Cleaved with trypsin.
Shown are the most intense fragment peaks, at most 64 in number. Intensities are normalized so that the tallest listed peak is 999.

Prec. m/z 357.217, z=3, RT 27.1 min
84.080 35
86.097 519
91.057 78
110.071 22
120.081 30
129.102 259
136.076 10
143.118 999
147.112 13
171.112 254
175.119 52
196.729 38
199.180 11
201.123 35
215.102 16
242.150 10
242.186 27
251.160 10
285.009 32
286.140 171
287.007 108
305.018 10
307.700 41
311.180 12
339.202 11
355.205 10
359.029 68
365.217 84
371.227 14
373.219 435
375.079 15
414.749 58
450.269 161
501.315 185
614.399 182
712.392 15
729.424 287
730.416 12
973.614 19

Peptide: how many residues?
Residues: 10.

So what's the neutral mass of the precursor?
1068.629 Da, from (m/z − 1.00728) × 3.

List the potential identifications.
1. GLAVDLKPTR (prob. 0.99)

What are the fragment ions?
imm K-NH3 at 84.080; imm L/I at 86.097; a2 at 143.118; b2 at 171.112; y1 at 175.119; VD internal at 215.102; b3 at 242.150; LK internal at 242.186; y4++ at 251.160; AVD internal at 286.140; y5++ at 307.700; y3-H2O at 355.205; y6++ at 365.217; y3 at 373.219; y7++ at 414.749; y8++ at 450.269; y4 at 501.315; y5 at 614.399; y6-NH3 at 712.392; y6 at 729.424